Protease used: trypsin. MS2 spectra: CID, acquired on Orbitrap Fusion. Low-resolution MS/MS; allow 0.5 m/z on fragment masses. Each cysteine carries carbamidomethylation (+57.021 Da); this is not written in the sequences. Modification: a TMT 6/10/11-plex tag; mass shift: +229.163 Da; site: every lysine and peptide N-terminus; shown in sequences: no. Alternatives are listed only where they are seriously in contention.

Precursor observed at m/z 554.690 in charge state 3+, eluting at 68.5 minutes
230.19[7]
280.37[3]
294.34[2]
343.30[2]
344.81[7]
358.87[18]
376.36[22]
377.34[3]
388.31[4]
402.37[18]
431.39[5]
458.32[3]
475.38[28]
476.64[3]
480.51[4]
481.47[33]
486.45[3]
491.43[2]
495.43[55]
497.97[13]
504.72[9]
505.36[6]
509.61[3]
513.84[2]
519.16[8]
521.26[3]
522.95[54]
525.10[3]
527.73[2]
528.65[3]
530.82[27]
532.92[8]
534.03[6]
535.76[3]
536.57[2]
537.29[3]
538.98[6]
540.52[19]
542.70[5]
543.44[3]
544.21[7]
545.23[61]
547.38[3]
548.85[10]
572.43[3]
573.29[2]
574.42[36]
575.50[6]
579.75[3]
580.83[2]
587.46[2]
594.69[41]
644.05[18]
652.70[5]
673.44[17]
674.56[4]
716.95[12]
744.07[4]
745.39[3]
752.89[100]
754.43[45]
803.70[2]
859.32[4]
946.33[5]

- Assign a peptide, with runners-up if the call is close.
  1. KESWVVVK (99%)

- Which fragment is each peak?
  358.87 → b_2²⁺
376.36 → y_1
377.34 → y_1 M+1
402.37 → b_3²⁺
475.38 → y_2
495.43 → b_4²⁺
545.23 → b_5²⁺
548.85 → precursor-H2O³⁺
574.42 → y_3
575.50 → y_3 M+1
587.46 → b_1
594.69 → b_6²⁺
644.05 → b_7²⁺
673.44 → y_4
674.56 → y_4 M+1

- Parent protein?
  RUS family member 1 (RUSF1, Q96GQ5), residues 414 to 421.

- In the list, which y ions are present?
  y1, y2, y3 and y4.